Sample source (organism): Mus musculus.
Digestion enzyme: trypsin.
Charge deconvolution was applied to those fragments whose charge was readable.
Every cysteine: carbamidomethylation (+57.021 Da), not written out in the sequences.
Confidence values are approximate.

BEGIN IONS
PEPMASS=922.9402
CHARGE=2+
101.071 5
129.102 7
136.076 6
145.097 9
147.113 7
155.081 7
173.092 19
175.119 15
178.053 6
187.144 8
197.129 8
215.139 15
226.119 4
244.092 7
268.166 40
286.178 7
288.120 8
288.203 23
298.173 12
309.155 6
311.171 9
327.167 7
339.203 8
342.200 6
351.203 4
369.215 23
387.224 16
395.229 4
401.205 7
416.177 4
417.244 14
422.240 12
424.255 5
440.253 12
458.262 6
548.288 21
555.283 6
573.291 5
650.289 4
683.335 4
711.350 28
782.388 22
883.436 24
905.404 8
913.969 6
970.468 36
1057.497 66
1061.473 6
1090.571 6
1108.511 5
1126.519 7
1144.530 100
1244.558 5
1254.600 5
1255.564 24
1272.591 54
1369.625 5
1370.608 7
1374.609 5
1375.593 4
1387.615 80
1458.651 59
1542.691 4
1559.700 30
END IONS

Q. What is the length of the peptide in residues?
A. The peptide is 17 residues long.

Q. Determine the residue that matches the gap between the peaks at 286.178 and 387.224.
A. The observed gap, 101.046, agrees with the residue mass of threonine (T), 101.048.

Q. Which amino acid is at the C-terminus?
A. Arginine, R.

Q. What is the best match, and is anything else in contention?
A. {"ATLTADQSSSTAYMELR": "99%"}

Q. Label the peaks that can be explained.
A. 1144.530 y10, 1387.615 y12, 1057.497 y9, 1458.651 y13, 1272.591 y11, 268.166 b3-H2O, 970.468 y8, 1559.700 y14, 711.350 y5, 883.436 y7, 1255.564 y11-NH3, 369.215 b4-H2O, 288.203 y2, 782.388 y6, 548.288 y4, 173.092 b2, 387.224 b4, 175.119 y1, 215.139 int(TL), 417.244 y3, 440.253 b5-H2O, 145.097 a2, 187.144 int(TL-CO), 288.120 int(TAD), 197.129 int(TL-H2O), 286.178 b3, 244.092 int(DQ), 401.205 int(LTAD), 1126.519 y10-H2O, 155.081 b2-H2O, 555.283 b6-H2O, 136.076 Y immonium, 458.262 b5, 573.291 b6, 101.071 Q immonium, 416.177 int(TADQ), 683.335 b7-H2O

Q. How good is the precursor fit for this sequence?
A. theoretical_mz=922.9384; error=+2.0 ppm.

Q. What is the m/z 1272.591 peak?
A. m/z 1272.591 is y11: the last 11 residues (QSSSTAYMELR), charge 1+.

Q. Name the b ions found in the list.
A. b2, b3, b4, b5 and b6.

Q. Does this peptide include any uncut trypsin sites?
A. Count: 0.